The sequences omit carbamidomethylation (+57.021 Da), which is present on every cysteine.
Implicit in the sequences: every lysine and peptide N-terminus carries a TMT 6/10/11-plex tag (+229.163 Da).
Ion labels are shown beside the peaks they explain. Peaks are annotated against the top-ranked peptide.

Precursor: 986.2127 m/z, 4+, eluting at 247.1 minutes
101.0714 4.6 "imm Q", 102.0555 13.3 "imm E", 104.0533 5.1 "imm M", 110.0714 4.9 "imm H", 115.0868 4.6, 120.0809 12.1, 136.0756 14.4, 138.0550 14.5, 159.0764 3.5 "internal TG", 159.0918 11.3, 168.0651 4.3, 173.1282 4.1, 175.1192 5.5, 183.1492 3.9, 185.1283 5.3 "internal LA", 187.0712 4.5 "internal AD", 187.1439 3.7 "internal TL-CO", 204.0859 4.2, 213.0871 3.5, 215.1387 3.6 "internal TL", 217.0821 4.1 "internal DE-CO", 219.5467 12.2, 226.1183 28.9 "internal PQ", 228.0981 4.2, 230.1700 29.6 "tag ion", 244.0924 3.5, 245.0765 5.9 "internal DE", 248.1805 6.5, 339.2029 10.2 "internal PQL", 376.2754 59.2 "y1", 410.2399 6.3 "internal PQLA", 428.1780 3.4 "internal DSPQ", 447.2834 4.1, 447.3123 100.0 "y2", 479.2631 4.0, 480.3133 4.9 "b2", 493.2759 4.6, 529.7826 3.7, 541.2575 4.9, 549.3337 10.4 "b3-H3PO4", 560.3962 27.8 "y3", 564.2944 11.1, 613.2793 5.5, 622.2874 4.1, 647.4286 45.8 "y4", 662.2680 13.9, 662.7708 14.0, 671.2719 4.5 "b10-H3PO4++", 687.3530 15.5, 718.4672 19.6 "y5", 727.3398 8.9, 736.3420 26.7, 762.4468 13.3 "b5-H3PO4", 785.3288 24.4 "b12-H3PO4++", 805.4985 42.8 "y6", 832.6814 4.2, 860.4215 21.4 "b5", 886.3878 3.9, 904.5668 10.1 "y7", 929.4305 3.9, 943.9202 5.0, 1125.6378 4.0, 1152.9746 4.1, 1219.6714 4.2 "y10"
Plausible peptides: {"HLS(+79.97)NVSS(+79.97)TGS(+79.97)IDMVDSPQLATLADEVSASLAK": "doubtful", "HLS(+79.97)NVS(+79.97)S(+79.97)TGSIDMVDSPQLATLADEVSASLAK": "doubtful", "HLS(+79.97)NVS(+79.97)STGS(+79.97)IDMVDSPQLATLADEVSASLAK": "doubtful", "HLS(+79.97)NVSS(+79.97)T(+79.97)GSIDMVDSPQLATLADEVSASLAK": "doubtful"}
The doubt is over which residue is modified.
Observed mass: 3940.822 Da

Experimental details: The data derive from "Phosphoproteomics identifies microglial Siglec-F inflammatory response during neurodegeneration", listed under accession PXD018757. Material from Mus musculus was analysed. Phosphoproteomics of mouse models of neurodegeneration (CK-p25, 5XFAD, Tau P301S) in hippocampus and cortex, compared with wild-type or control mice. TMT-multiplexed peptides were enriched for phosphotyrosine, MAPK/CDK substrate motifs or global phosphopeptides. Experimental condition: method: TMT labelled, phosphopeptide enrichment, LC-MS/MS. Digestion: trypsin. Fragmentation = HCD.